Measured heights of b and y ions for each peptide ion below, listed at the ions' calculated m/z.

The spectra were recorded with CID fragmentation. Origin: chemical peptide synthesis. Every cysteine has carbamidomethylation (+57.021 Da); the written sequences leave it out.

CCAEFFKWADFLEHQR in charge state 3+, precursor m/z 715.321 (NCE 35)
285.14 2 y4++
303.18 8 y2
321.07 11 b2
341.69 16 y5++
392.11 12 b3
415.22 10 y6++
440.24 28 y3
472.19 13 b7++
472.73 13 y7++
508.25 13 y8++
521.15 8 b4
565.23 5 b8++
569.28 46 y4
601.29 76 y9++
658.27 35 b10++
665.34 22 y10++
682.36 51 y5
738.87 15 y11++
812.41 30 y12++
815.29 9 b6
829.43 50 y6
876.93 31 y13++
912.45 100 y14++
921.39 19 b14++
943.38 12 b7
944.46 40 y7
985.42 20 b15++
992.46 16 y15++
1015.50 20 y8
1129.46 7 b8
1201.57 14 y9
1315.52 14 b10
1462.59 1 b11
1476.74 1 y11

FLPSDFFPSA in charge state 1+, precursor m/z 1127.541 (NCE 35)
358.21 1 b3
421.21 8 y4
445.24 1 b4
560.27 5 b5
568.28 1 y5
683.30 1 y6
707.34 11 b6
770.34 1 y7
854.41 100 b7
867.39 70 y8
951.46 4 b8
980.47 1 y9
1038.49 6 b9

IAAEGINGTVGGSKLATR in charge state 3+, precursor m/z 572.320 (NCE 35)
174.11 1 y3++
175.12 1 y1
185.13 5 b2
256.17 2 b3
276.17 1 y2
338.21 1 y6++
347.20 1 y3
366.72 1 y7++
385.21 3 b4
395.23 1 y8++
442.23 2 b5
460.29 1 y4
495.29 1 y10++
523.80 4 y11++
555.31 7 b6
580.82 12 y12++
588.38 1 y5
628.34 1 b14++
637.36 4 y13++
665.88 21 y14++
669.36 1 b7
675.41 1 y6
720.40 1 b16++
726.38 1 b8
730.40 24 y15++
732.44 1 y7
765.92 100 y16++
770.92 5 b17++
789.46 1 y8
801.43 24 y17++
827.43 1 b9
888.53 1 y9
926.49 1 b10
983.52 1 b11
989.57 1 y10
1040.54 1 b12
1046.60 1 y11
1127.57 1 b13
1160.64 1 y12

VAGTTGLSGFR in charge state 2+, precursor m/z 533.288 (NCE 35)
171.11 18 b2
175.12 4 y1
228.13 7 b3
290.17 1 y5++
318.68 1 y6++
322.19 5 y2
329.18 18 b4
369.20 4 y7++
379.21 31 y3
419.72 4 y8++
430.23 40 b5
448.24 23 y9++
466.24 53 y4
483.75 22 y10++
487.25 5 b6
579.32 17 y5
600.34 13 b7
636.35 80 y6
687.37 6 b8
737.39 77 y7
744.39 2 b9
838.44 15 y8
891.46 4 b10
895.46 100 y9
966.50 12 y10

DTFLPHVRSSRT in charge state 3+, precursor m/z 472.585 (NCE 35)
182.10 1 y3++
217.08 6 b2
276.17 1 y2
303.67 1 y5++
353.20 2 y6++
356.18 1 b6++
363.20 1 y3
364.15 7 b3
421.73 2 y7++
450.23 1 y4
470.26 1 y8++
477.23 1 b4
526.80 25 y9++
527.28 18 b9++
574.29 1 b5
600.34 100 y10++
606.33 1 y5
648.84 1 b11++
650.86 1 y11++
705.40 1 y6
711.35 1 b6
810.41 1 b7
842.46 1 y7

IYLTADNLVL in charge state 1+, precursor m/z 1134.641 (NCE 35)
390.24 1 b3
458.30 1 y4
491.29 1 b4
562.32 2 b5
573.32 1 y5
644.36 1 y6
677.35 4 b6
745.41 5 y7
791.39 10 b7
858.49 6 y8
904.48 61 b8
1003.55 100 b9
1021.56 1 y9

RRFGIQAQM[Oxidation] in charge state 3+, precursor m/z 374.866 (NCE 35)
157.11 1 b2++
166.05 12 y1
259.15 1 b4++
294.11 1 y2
313.21 1 b2
315.70 1 b5++
365.15 1 y3
379.72 9 b6++
415.24 23 b7++
479.27 100 b8++
483.74 1 y8++
493.21 1 y4
517.30 1 b4
606.29 1 y5
630.38 1 b5

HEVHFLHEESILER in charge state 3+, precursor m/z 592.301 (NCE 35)
175.12 4 y1
209.13 2 y3++
252.12 2 b4++
267.11 17 b2
304.16 5 y2
309.18 2 y5++
325.66 5 b5++
366.18 8 b3
382.20 6 b6++
417.25 11 y3
438.23 4 y7++
450.73 28 b7++
503.24 13 b4
506.76 77 y8++
515.25 36 b8++
530.33 11 y4
563.30 16 y9++
579.77 39 b9++
617.36 24 y5
623.29 8 b10++
636.83 10 y10++
650.30 12 b5
679.83 6 b11++
705.36 38 y11++
736.37 11 b12++
746.40 46 y6
754.90 100 y12++
763.39 41 b6
800.89 18 b13++
819.42 54 y13++
875.45 49 y7
900.45 5 b7
1012.51 20 y8
1029.49 2 b8
1125.59 5 y9
1158.53 1 b9
1272.66 6 y10
1358.65 1 b11

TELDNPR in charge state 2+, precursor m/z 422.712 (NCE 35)
175.12 1 y1
231.10 42 b2
251.12 1 y4++
272.17 5 y2
307.67 2 y5++
344.18 7 b3
372.19 1 y6++
386.21 7 y3
459.21 3 b4
501.24 20 y4
573.25 2 b5
614.33 100 y5
670.30 1 b6
743.37 1 y6